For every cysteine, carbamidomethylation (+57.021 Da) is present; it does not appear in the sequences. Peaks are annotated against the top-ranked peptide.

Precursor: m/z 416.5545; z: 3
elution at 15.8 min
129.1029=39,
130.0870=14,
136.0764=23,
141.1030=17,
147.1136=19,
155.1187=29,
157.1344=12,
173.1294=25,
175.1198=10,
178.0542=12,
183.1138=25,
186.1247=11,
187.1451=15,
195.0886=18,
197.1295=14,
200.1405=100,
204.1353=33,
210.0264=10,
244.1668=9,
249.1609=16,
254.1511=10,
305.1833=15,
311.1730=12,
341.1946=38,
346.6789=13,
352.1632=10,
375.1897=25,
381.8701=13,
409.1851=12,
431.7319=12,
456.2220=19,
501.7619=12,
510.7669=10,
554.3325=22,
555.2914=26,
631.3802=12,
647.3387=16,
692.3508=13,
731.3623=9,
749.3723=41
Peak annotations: 129.1029 -> y1-H2O | 130.0870 -> y1-NH3 | 147.1136 -> y1 | 186.1247 -> y2-H2O | 195.0886 -> int. GH | 200.1405 -> a2 | 204.1353 -> y2 | 341.1946 -> y3 | 346.6789 -> y6++ | 352.1632 -> int. HVD | 375.1897 -> y7++ | 409.1851 -> int. GHVD | 431.7319 -> y8++ | 456.2220 -> y4 | 501.7619 -> y10-H2O++ | 510.7669 -> y10++ | 555.2914 -> y5 | 692.3508 -> y6 | 731.3623 -> y7-H2O | 749.3723 -> y7
Sequences that fit:
1. NIGTIGHVDHGK | 0.99
Modified residues: none
Chemical formula: C53H86N18O17
Bonds covered: 9 of 11
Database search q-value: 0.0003
Residues whose order the peaks leave open: N1-I2, G3-T4

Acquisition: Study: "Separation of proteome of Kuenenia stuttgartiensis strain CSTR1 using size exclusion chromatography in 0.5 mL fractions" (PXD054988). Biological source: Candidatus Kuenenia stuttgartensis. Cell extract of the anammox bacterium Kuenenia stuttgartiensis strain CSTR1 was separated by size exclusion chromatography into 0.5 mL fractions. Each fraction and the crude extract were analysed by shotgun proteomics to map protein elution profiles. The sample: run type: fraction series; strain: CSTR1; material: cell extract; extract: size exclusion fraction F18 (0.5 mL); fraction: F18. The protein sample was treated with trypsin for digestion. Recorded with HCD fragmentation (instrument: Orbitrap Fusion).